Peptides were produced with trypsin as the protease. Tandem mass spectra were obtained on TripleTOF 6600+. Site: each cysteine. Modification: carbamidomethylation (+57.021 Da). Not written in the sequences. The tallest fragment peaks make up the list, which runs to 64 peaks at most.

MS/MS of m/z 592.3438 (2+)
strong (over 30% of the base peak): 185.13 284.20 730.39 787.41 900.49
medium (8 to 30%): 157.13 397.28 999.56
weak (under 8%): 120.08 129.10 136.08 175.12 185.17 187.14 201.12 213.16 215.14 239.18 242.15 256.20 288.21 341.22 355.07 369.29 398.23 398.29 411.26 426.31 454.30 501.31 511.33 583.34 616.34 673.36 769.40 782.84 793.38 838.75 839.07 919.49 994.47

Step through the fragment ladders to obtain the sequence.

A precursor at m/z 592.3438 with charge 2+ means a neutral mass of 1182.673 Da.

y ions in order from the C-terminus, measured from water plus a proton (19.018):
y1 175.12: +156.10 = R
y2 288.21: +113.09 = L/I
y? 501.31: +213.10 = a gap (could be N + V, in either order)
y? 616.34: +115.03 = D
y? 673.36: +57.02 = G
y? 730.39: +57.03 = G
y? 787.41: +57.02 = G
y? 900.49: +113.08 = L/I
y? 999.56: +99.07 = V
What remains between the final y ion and the whole peptide (MH+)? 184.12 = a gap (could be A + L/I, in either order)

b series read N-terminus first; origin at a proton (1.007):
b2 185.13: +184.12 = a gap (could be A + L/I, in either order)
b3 284.20: +99.07 = V
b4 397.28: +113.08 = L/I
b5 454.30: +57.02 = G
b6 511.33: +57.03 = G

These steps get as far as <gap 184.12>VLGGGD<gap 213.10>LR, leaving the gaps open. Read L as L or I.

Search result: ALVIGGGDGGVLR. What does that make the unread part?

- AL: calculated 184.121, observed 184.12
- GGV: calculated 213.111, observed 213.10
Calculated mass 1182.672 Da; observed 1182.673 Da.

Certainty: 99%
What each peak is:
157.13  a2
175.12  y1
185.13  b2
185.17  internal-LV-CO
213.16  internal-LV
256.20  a3
284.20  b3
288.21  y2
369.29  a4
397.28  b4
454.30  b5
501.31  y5
511.33  b6
583.34  p-H2O++
616.34  y6
673.36  y7
730.39  y8
769.40  y9-H2O
787.41  y9
900.49  y10
999.56  y11